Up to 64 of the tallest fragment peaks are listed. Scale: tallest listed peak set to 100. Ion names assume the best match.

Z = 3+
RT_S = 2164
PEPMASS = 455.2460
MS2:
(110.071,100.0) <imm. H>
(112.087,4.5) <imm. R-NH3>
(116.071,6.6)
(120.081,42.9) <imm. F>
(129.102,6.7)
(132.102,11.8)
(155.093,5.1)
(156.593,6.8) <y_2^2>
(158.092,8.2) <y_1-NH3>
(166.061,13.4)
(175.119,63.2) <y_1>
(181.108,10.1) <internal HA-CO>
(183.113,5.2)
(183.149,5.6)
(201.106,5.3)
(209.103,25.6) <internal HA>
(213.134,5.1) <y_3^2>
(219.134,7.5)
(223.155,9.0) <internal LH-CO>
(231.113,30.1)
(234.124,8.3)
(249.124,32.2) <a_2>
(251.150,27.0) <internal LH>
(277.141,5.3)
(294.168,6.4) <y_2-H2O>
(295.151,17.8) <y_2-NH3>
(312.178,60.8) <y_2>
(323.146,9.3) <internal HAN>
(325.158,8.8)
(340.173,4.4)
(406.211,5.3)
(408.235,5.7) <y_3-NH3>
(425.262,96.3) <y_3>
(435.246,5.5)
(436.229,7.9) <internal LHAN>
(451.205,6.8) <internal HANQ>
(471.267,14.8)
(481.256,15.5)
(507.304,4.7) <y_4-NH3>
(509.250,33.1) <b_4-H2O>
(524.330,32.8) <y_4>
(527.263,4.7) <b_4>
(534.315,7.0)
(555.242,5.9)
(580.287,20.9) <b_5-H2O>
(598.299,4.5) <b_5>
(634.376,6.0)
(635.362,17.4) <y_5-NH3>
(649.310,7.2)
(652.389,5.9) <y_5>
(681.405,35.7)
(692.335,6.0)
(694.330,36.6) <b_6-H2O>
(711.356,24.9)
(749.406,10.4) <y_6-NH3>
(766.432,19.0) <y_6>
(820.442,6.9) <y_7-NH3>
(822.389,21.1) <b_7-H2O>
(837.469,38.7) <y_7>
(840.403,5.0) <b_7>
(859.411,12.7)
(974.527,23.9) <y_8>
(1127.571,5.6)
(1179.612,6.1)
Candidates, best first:
1. EFLHANQVIHR: near certain, 99%
Modified residues: none | Molecular formula: C61H94N20O16 | Calculated mass: 1362.7157 Da | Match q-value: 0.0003 | From protein: Serine/threonine-protein kinase PAK 2 (PAK2, Q13177) | Protein's organism: Homo sapiens | Measured neutral mass: 1362.716 Da | Stretches of unproven order: E1-L3

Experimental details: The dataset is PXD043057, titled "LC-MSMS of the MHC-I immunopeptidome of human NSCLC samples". The sample was prepared from Homo sapiens. Conditions of this sample: material: lung tumor tissue; clinical group: non-small cell lung carcinoma; extract: MHC class I immunoprecipitation (W6/32), eluted peptides. The peptides went into the measurement without being digested by a protease. These spectra were measured on orbitrap.